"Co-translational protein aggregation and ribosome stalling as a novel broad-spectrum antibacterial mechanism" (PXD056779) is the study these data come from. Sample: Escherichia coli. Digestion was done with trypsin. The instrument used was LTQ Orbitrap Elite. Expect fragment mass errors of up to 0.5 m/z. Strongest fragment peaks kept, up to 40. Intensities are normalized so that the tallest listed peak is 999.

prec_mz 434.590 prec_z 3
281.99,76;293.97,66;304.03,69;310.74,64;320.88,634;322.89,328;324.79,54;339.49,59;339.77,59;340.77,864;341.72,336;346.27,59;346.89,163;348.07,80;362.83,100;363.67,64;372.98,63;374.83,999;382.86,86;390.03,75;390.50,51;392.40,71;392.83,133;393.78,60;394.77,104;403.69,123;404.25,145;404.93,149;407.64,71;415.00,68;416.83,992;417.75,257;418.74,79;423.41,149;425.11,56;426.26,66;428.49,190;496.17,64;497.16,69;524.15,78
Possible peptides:
* VRHTLAQALHR, probability 0.98
Modifications: none
Calculated monoisotopic mass: 1300.7476 Da
Share of listed intensity explained: 5%
Cleavages seen: 2 of 10
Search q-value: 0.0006
Organism: Escherichia coli
Interpreted peaks: b7-H2O 2+ at 394.77 | b7 2+ at 403.69 | y7 2+ at 404.93